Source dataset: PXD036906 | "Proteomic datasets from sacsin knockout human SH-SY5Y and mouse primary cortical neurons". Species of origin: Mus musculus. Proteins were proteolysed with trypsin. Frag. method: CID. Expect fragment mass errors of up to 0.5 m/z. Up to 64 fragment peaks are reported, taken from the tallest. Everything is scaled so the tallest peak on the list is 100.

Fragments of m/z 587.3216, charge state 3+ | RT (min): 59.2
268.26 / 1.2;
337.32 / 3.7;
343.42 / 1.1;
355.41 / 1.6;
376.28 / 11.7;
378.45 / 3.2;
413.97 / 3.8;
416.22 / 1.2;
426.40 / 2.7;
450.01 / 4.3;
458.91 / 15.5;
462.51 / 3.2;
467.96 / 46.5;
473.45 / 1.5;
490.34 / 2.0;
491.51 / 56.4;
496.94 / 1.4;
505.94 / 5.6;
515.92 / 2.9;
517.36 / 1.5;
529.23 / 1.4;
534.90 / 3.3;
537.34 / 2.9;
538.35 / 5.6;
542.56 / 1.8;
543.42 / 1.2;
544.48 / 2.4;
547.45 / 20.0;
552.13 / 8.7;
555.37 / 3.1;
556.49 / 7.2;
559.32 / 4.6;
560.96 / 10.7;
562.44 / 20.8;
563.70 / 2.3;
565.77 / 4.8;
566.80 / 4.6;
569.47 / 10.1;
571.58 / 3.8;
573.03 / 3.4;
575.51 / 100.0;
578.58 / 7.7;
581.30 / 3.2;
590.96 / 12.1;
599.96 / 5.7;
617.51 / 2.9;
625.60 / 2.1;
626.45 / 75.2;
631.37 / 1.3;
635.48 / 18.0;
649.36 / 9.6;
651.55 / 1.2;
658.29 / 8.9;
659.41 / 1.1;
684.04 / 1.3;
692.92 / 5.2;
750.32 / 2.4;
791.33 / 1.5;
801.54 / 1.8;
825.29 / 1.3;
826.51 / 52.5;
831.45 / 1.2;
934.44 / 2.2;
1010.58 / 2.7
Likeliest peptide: [TMT6plex]-IEDAPAPSTSADK[TMT6plex] - very high, 99%
Chemical formula: C70[13C]8H128N16[15N]2O27; Theoretical neutral mass: 1758.9405 Da; Mass error: +1.4 ppm; Share of listed intensity explained: 67%; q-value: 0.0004; Protein: Nuclear autoantigenic sperm protein (Nasp, Q99MD9); Residues: 21-33; Organism: Mus musculus; Stretches of unproven order: I1-A4, P5-A6
What each peak is:
268.26 / 1.2 = none;
337.32 / 3.7 = none;
343.42 / 1.1 = none;
355.41 / 1.6 = none;
376.28 / 11.7 = y1;
378.45 / 3.2 = none;
413.97 / 3.8 = b6++;
416.22 / 1.2 = none;
426.40 / 2.7 = none;
450.01 / 4.3 = none;
458.91 / 15.5 = y7-H2O++;
462.51 / 3.2 = b7++;
467.96 / 46.5 = y7++;
473.45 / 1.5 = none;
490.34 / 2.0 = none;
491.51 / 56.4 = y2;
496.94 / 1.4 = none;
505.94 / 5.6 = b8++;
515.92 / 2.9 = none;
517.36 / 1.5 = none;
529.23 / 1.4 = none;
534.90 / 3.3 = none;
537.34 / 2.9 = none;
538.35 / 5.6 = none;
542.56 / 1.8 = none;
543.42 / 1.2 = none;
544.48 / 2.4 = none;
547.45 / 20.0 = b9-H2O++;
552.13 / 8.7 = y9++;
555.37 / 3.1 = none;
556.49 / 7.2 = b9++;
559.32 / 4.6 = a3;
560.96 / 10.7 = none;
562.44 / 20.8 = y3;
563.70 / 2.3 = none;
565.77 / 4.8 = none;
566.80 / 4.6 = none;
569.47 / 10.1 = b3-H2O;
571.58 / 3.8 = none;
573.03 / 3.4 = none;
575.51 / 100.0 = none;
578.58 / 7.7 = none;
581.30 / 3.2 = none;
590.96 / 12.1 = b10-H2O++;
599.96 / 5.7 = b10++;
617.51 / 2.9 = none;
625.60 / 2.1 = none;
626.45 / 75.2 = b11-H2O++;
631.37 / 1.3 = none;
635.48 / 18.0 = b11++;
649.36 / 9.6 = y4;
651.55 / 1.2 = none;
658.29 / 8.9 = b4;
659.41 / 1.1 = b4 iso1;
684.04 / 1.3 = none;
692.92 / 5.2 = b12++;
750.32 / 2.4 = y5;
791.33 / 1.5 = none;
801.54 / 1.8 = none;
825.29 / 1.3 = none;
826.51 / 52.5 = b6;
831.45 / 1.2 = none;
934.44 / 2.2 = y7;
1010.58 / 2.7 = b8